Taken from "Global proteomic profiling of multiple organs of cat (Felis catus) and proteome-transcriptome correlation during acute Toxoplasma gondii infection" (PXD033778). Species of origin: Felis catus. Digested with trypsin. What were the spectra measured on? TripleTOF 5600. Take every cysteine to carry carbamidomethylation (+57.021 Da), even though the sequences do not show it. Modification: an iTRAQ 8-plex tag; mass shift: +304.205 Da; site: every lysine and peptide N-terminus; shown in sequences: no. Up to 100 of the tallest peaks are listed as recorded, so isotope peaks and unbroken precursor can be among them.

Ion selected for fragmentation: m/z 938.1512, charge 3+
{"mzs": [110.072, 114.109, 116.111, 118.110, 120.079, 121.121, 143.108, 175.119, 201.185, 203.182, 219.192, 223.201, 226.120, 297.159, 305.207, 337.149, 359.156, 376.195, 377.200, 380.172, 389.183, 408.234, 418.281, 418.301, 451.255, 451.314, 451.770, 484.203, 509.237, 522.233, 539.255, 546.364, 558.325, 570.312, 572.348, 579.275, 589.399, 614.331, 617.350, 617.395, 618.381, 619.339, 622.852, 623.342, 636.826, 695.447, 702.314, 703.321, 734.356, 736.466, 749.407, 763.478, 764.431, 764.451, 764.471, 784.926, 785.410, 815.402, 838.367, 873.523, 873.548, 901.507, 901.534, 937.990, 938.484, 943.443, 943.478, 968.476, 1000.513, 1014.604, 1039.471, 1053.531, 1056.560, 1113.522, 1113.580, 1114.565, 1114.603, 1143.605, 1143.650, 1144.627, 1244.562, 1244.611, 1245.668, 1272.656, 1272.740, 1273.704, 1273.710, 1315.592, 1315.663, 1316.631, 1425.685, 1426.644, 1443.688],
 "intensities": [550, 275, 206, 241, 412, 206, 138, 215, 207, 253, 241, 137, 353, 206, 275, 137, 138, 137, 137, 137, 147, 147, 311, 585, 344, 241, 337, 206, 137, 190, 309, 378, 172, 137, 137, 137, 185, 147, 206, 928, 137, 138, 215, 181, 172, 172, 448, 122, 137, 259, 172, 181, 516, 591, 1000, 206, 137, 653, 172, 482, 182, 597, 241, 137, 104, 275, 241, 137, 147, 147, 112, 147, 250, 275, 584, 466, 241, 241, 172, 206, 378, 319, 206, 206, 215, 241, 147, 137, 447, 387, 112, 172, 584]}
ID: LQAFHIEEPQAMGLQLYYNSR (99%)
Molecular formula: C120[13C]7H194N33[15N]O36S; Calculated monoisotopic mass: 2811.4321 Da; Backbone bonds with an ion: 18 of 20; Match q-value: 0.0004; Observed mass: 2811.432 Da; Order not shown by the fragments: E8-P9, N19-S20
Annotation: 110.07 is Imm-H, 114.11 is reporter, 116.11 is reporter, 118.11 is reporter, 121.12 is reporter, 175.12 is y1, 226.12 is internal PQ, 297.16 is internal PQA, 376.20 is y3, 418.30 is b1, 451.26 is b5(2+), 484.20 is internal EEPQ, 509.24 is internal HIEE, 522.23 is y4-NH3, 539.26 is y4, 546.36 is b2, 589.40 is a3, 617.40 is b3, 702.31 is y5, 703.32 is y5 isotope, 736.47 is a4, 749.41 is b10(2+), 764.47 is b4, 784.93 is b11(2+), 815.40 is y6, 873.52 is a5, 901.51 is b5, 943.48 is y7, 1014.60 is b6, 1056.56 is y8, 1113.58 is y9, 1143.65 is b7, 1244.61 is y10, 1315.66 is y11, 1425.69 is y12-H2O, 1443.69 is y12